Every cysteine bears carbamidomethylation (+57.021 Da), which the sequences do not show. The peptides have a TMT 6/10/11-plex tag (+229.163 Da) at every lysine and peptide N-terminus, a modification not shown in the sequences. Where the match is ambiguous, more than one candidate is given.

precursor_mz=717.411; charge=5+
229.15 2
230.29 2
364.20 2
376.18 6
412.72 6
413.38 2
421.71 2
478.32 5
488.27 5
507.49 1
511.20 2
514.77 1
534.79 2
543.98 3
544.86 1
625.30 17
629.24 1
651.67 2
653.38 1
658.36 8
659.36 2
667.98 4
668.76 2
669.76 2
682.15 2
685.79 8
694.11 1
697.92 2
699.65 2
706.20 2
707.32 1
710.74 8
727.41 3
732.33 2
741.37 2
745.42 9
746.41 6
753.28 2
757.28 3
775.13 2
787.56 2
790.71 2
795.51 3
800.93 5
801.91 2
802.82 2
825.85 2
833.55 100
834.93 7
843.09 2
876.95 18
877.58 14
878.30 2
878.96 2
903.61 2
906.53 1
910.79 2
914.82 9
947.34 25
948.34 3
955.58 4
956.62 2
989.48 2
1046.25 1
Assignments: 658.36 -> b4, 659.36 -> b4+i, 727.41 -> b5-H2O, 745.42 -> b5, 746.41 -> b5+i, 800.93 -> y19^3, 833.55 -> y20^3, 876.95 -> y21^3, 914.82 -> y22^3, 947.34 -> y23^3 or b16-NH3^2
First choice: LPAFSPLMPPAVISQMLLLDNPHKEPIR
Reliability: 90%
Alternatives: none
Theoretical neutral mass: 3582.0236 Da | Matched intensity: 53% | Bond coverage: 6 of 27 | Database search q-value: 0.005 | Source protein: ADP-ribosylation factor-binding protein GGA2 (GGA2, Q9UJY4) | Species: Homo sapiens

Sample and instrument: Species: Homo sapiens. Sample conditions: fraction: 18. Proteins were subjected to digestion with trypsin. The peptide ions were fragmented by CID; the mass spectrometer was Orbitrap Fusion Lumos. Fragments were measured at unit resolution, so match them within 0.5 m/z.